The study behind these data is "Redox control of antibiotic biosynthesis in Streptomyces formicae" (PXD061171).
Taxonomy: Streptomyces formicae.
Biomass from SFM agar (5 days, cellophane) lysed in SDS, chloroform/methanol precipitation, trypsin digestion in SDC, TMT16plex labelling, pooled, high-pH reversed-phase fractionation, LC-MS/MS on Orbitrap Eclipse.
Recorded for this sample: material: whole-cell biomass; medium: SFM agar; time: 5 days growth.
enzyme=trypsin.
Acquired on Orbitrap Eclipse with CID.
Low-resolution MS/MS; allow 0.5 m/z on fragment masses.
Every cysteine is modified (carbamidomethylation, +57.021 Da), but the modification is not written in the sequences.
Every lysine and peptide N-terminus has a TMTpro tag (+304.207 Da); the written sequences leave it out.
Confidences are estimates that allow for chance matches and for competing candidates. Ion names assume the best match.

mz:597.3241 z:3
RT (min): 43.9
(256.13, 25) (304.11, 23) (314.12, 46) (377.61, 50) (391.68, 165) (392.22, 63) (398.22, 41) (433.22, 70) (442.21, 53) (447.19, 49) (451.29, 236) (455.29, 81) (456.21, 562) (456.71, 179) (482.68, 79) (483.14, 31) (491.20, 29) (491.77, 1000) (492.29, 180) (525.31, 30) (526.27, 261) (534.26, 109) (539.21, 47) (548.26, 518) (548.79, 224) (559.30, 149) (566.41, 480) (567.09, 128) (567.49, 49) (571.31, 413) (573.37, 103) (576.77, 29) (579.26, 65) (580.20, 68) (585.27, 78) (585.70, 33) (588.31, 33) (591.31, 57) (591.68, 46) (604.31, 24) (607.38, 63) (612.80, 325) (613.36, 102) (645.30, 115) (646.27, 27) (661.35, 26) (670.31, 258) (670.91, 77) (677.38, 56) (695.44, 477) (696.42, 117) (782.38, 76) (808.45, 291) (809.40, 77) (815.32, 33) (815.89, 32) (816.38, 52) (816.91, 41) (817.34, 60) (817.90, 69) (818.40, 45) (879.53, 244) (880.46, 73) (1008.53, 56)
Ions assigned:
m/z 451.29: y1 +K
m/z 566.41: y2 +D
m/z 695.44: y3 +E
m/z 808.45: y4 +L
m/z 879.53: y5 +A
m/z 1008.53: y6 +E
m/z 573.37: y7^2 +H
m/z 433.22: b1 +Q
m/z 645.30: b3 +PD
m/z 782.38: b4 +H
m/z 391.68: b4^2
m/z 456.21: b5^2 +E
m/z 491.77: b6^2 +A
m/z 548.26: b7^2 +L
m/z 612.80: b8^2 +E
m/z 677.38: y3-H2O
m/z 670.31: b9^2 or y9-H2O^2
m/z 646.27: b3+i
m/z 696.42: y3+i
m/z 809.40: y4+i
m/z 880.46: y5+i
Possible sequences:
* QPDHEALEDK (99%)
Mods: only the fixed ones; Formula: C65[13C]14H126N16[15N]4O26; Calculated monoisotopic mass: 1788.9503 Da; Precursor error: +0.1 ppm; Share of listed intensity explained: 61%; Backbone bonds with an ion: 8 of 9; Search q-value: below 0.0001; From protein: Succinate--CoA ligase [ADP-forming] subunit beta (sucC, A0A291QEH8); Protein positions: 219-228; Species: Streptomyces formicae; Measured neutral mass: 1788.950 Da